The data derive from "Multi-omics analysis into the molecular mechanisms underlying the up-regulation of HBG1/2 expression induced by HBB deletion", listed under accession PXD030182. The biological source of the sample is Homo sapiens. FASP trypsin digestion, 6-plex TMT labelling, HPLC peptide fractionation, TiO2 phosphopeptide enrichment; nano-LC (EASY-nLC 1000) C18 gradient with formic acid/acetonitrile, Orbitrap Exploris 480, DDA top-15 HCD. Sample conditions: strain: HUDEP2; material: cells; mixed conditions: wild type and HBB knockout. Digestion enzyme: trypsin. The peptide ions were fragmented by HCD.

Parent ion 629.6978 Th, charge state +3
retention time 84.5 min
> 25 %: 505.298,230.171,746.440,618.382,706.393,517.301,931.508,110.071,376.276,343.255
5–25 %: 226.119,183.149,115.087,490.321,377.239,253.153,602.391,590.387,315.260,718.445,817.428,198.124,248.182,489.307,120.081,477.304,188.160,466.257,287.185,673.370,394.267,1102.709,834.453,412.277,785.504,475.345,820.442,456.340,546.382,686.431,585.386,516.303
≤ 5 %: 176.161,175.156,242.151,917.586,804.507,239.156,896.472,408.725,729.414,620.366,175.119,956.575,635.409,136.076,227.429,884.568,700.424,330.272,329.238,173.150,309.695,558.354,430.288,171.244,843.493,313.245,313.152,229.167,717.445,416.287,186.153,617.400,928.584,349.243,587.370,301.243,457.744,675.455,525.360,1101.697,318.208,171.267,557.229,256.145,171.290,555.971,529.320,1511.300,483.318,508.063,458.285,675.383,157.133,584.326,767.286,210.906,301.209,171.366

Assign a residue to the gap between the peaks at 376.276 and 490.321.
The distance between the peaks is 114.045, which fits the residue mass of asparagine (N), 114.043.

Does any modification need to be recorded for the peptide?
Yes. Present: a TMT 6/10/11-plex tag on the N-terminus and a TMT 6/10/11-plex tag on K12.

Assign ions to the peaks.
- 376.276: y1 +K[+229.1629]
- 490.321: y2 +N
- 706.393: y4 +SE
- 834.453: y5 +Q
- 931.508: y6 +P
- 466.257: y6²⁺
- 377.239: b1 +[+229.1629]-F
- 505.298: b2 +Q
- 618.382: b3 +I
- 746.440: b4 +Q
- 843.493: b5 +P
- 956.575: b6 +L
- 817.428: y5-NH3
- 408.725: y5-H2O²⁺
- 457.744: y6-NH3²⁺
- 729.414: b4-NH3
- 349.243: a1
- 477.304: a2
- 590.387: a3
- 718.445: a4
- 928.584: a6
- 198.124: int(QP-CO)
- 226.119: int(QP)
- 242.151: int(QI)
- 313.152: int(PQS)
- 120.081: F immonium
- 230.171: intact tag

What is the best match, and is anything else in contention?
{"[+229.1629]-FQIQPLPQSENK[+229.1629]": "99%"}
Probable co-eluting peptide: [+229.1629]-LIETVVK[+229.1629] [z=2] - b2 456.340, y2 475.345, b3 585.386, b4 686.431, y5 804.507, b6 884.568, y6 917.586